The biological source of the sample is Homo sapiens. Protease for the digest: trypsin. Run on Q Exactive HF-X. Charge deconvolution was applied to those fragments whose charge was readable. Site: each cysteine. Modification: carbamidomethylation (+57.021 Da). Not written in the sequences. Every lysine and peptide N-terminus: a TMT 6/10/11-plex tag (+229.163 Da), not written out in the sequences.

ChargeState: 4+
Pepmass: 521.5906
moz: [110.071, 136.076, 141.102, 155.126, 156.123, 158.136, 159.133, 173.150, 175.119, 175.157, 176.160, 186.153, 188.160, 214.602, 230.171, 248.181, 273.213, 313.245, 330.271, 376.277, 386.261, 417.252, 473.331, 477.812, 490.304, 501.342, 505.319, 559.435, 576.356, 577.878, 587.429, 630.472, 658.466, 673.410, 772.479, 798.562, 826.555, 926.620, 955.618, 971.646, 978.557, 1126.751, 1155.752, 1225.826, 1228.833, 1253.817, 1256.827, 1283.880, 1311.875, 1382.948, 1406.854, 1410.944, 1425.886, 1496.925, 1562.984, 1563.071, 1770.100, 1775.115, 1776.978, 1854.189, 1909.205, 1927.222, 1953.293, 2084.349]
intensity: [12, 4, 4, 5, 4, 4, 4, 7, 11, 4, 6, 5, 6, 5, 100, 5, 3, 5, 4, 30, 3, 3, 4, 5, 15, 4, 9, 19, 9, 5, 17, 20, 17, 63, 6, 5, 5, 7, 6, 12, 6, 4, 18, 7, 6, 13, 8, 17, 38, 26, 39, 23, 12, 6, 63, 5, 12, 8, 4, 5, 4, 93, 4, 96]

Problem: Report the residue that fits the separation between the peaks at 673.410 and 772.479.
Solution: Gap 99.069: valine (V), residue mass 99.068.

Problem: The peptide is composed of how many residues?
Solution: The peptide is 11 residues long.

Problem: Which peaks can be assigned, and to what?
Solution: 230.171 tag ion, 673.410 y4, 1311.875 b6, 376.277 y1, 1382.948 a7, 1410.944 b7, 630.472 a2, 559.435 a1, 587.429 b1, 658.466 b2, 1283.880 a6, 1425.886 y9, 505.319 y2, 576.356 y3, 772.479 y5, 1496.925 y10, 826.555 b4, 798.562 a4, 477.812 b5(2+)

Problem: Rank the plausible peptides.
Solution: {"KAPAQKVPAQ[+0.9840]K": 0.99}

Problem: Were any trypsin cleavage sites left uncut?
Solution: Yes, 2: after K1 and K6.

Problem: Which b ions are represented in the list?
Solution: b1, b2, b4, b5, b6 and b7.

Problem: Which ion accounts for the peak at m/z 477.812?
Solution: The ion at m/z 477.812 is b5(2+), corresponding to the first 5 residues (KAPAQ), charge 2+.

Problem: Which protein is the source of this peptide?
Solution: Large ribosomal subunit protein eL14 (RPL14, P50914), residues 172 to 182.